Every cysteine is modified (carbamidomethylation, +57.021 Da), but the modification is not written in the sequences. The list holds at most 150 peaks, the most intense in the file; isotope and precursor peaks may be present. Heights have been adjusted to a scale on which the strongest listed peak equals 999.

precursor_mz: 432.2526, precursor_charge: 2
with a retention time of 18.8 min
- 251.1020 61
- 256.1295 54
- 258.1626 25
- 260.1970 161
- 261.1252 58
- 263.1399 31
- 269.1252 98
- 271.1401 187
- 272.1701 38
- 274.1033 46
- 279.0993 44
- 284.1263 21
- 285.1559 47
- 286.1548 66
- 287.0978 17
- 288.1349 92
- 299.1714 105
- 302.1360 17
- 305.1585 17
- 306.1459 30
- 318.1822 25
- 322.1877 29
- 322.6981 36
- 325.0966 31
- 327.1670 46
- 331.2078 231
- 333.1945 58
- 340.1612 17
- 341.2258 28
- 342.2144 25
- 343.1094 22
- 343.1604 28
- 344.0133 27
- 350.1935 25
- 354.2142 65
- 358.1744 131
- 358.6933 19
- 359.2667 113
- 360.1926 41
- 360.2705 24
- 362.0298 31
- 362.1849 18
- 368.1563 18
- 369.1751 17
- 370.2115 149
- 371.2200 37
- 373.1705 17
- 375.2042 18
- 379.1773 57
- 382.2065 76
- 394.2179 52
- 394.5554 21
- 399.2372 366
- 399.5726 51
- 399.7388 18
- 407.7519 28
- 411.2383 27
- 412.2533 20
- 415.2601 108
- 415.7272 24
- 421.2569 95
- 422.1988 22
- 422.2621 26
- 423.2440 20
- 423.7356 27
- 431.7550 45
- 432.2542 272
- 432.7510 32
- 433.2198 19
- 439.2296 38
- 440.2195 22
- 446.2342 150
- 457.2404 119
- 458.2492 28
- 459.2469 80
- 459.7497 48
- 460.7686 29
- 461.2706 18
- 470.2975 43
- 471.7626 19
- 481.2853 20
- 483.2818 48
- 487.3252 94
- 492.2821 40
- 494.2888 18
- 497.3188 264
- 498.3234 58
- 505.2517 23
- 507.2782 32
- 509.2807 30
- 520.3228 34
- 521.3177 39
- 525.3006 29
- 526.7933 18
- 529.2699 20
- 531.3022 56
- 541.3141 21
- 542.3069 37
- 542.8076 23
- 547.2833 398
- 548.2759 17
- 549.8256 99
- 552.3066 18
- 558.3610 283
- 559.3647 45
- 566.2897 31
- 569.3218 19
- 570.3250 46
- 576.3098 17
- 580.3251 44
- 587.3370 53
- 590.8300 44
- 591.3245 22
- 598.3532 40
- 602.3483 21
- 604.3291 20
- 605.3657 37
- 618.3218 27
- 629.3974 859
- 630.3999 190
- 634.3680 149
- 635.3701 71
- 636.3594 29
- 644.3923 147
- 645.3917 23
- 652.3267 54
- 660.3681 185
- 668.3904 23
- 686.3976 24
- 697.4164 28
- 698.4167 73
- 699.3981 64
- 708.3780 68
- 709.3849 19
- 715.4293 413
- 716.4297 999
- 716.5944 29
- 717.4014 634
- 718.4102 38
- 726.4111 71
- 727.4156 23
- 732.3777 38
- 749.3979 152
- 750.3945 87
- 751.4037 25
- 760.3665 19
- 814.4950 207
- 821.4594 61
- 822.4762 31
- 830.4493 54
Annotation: y2 +LK 260.1970, y3 +V 359.2667, y4 +Q 487.3252, y5 +A 558.3610, y6 +A 629.3974, y7 +S 716.4297, b3 +FSA 306.1459, b7 717.4014, y4-NH3 470.2975, y7-H2O 698.4167, y7-NH3 699.3981, b3-H2O 288.1349, parent-H2O²⁺ 423.2440, parent-NH3²⁺ 423.7356, parent²⁺ 432.2542, int(AAQ) 271.1401, int(AQV) 299.1714, int(SAAQ) 358.1744, int(AAQV) 370.2115, int(AQVL) 412.2533, y3 M+1 360.2705, y5 M+1 559.3647, y6 M+1 630.3999, b7 M+1 718.4102
Possible identities: {"FSAAQVLK": "99%"}
Mods: none; Monoisotopic mass: 862.4913 Da; Error: -0.7 ppm; Bond coverage: 7 of 7; Measured neutral mass: 862.491 Da
Probable co-eluting peptide: LDNVVFR (2+), giving y2 322.1877, b3 343.1604, y3 421.2569, y4 520.3228, y5 634.3680, y6 749.3979

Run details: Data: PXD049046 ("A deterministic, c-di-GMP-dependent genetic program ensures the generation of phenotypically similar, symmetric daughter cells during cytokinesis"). Biological source: Myxococcus xanthus. Conditions of this sample: material: cells; treatment: biotin 100 µM and cephalexin 35 µg/ml; time: 4 h; medium: 1% CTT liquid medium; extract: streptavidin enrichment of biotinylated proteins, on-bead tryptic digest. Proteins were subjected to digestion with trypsin. Data were collected with HCD fragmentation on Orbitrap Exploris 480.